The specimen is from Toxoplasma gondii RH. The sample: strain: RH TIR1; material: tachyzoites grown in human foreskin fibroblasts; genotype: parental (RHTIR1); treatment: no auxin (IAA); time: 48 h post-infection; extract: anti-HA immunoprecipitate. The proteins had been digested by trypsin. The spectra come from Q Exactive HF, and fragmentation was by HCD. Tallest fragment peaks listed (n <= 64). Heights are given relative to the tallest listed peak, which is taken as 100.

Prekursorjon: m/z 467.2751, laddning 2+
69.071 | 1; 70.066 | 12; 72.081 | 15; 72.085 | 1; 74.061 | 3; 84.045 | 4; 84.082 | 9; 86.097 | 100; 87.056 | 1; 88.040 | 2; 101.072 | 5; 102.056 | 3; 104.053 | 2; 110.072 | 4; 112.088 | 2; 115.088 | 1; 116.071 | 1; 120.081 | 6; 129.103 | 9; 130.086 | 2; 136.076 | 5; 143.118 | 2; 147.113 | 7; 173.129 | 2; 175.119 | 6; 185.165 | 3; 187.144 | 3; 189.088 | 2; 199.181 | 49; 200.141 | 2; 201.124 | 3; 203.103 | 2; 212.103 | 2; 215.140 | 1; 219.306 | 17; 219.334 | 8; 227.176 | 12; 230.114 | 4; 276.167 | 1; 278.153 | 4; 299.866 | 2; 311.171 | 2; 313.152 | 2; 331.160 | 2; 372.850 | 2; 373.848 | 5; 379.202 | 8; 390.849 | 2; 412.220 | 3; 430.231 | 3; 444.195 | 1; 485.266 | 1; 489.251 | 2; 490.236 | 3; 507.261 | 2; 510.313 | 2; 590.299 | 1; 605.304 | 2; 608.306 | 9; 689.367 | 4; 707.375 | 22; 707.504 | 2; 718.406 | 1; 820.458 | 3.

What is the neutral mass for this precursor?
(m/z − 1.00728) × 2 = 932.536 Da.

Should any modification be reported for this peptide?
None.

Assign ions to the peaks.
147.113 → y1+ +K
278.153 → y2+ +M
379.202 → y3+ +T
507.261 → y4+ +Q
608.306 → y5+ +T
707.375 → y6+ +V
820.458 → y7+ +I
227.176 → b2+ +LI
129.103 → y1-H2O+
130.086 → y1-NH3+
489.251 → y4-H2O+
490.236 → y4-NH3+
590.299 → y5-H2O+
689.367 → y6-H2O+
199.181 → a2+
173.129 → internal VT-CO
201.124 → internal VT
212.103 → internal TQ-H2O
230.114 → internal TQ
313.152 → internal TQT-H2O
331.160 → internal TQT
430.231 → internal VTQT
72.081 → V immonium
74.061 → T immonium
84.045 → Q-NH3 immonium
84.082 → K-NH3 immonium
86.097 → L/I immonium
101.072 → Q immonium
104.053 → M immonium

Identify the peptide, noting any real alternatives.
LIVTQTMK [firm, 99%]

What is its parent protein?
Beta-lactoglobulin (LGB, P02754, Bos taurus), residues 17 to 24.

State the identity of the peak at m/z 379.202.
m/z 379.202 is y3+: the last 3 residues (TMK), charge 1+.

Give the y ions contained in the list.
y1, y2, y3, y4, y5, y6 and y7.

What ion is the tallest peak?
Ion L/I immonium is the peak at m/z 86.097: the immonium ion of leucine or isoleucine.